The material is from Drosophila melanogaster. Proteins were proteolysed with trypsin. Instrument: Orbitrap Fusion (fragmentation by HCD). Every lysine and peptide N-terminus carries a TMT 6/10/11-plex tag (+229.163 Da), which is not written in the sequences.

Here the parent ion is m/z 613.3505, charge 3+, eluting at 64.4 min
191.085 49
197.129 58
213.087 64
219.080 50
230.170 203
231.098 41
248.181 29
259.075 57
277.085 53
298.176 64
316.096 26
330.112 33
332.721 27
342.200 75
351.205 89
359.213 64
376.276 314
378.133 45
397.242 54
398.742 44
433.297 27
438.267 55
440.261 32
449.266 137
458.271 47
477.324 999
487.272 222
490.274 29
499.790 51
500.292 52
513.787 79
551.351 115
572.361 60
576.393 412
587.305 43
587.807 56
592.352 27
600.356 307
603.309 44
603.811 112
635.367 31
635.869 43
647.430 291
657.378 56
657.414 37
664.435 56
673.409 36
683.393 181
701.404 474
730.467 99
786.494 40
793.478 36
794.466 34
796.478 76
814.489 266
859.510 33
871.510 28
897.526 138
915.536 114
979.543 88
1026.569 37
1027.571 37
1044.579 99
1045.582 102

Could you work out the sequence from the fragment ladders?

The precursor has m/z 613.3505 and charge 3+, which gives a neutral mass of 1837.030 Da.

y ladder (C-terminus first), start = water + proton (19.018):
y1 376.276: +357.258 = K(+229.16)
y2 477.324: +101.048 = T
y3 576.393: +99.069 = V
y4 647.430: +71.037 = A
y5 794.466: +147.036 = M(+15.99)
MH+ - last y ion: 1043.57 = a stretch of undetermined residues

b series from the N-terminal end, starting value H+ (1.007):
b1 359.213: +358.206 = E with the terminal +229.16
b2 487.272: +128.059 = Q
b3 600.356: +113.084 = L/I
b4 701.404: +101.048 = T
b5 814.489: +113.085 = L/I
b6 915.536: +101.047 = T
b7 1044.579: +129.043 = E

Record: peptide EQLTLTEM[Oxidation]AVTK, matched; mass 1837.027 Da, calculated. Caveat: nothing in these steps tells L from I.

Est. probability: 99%
Identified fragments:
477.324  y_2
701.404  b_4
576.393  y_3
376.276  y_1
600.356  b_3
647.430  y_4
814.489  b_5
487.272  b_2
230.170  tag ion
683.393  b_4-H2O
897.526  b_6-H2O
915.536  b_6
1045.582  b_7 M+1
1044.579  b_7
730.467  y_5-CH4SO
796.478  b_5-H2O
213.087  int TE-H2O
359.213  b_1
572.361  a_3
259.075  int EM[Oxidation]-H2O
277.085  int EM[Oxidation]
219.080  int M[Oxidation]A
191.085  int M[Oxidation]A-CO
378.133  int TEM[Oxidation]
231.098  int TE
786.494  a_5
1027.571  b_7-H2O M+1
1026.569  b_7-H2O
673.409  a_4
794.466  y_5
859.510  y_6-CH4SO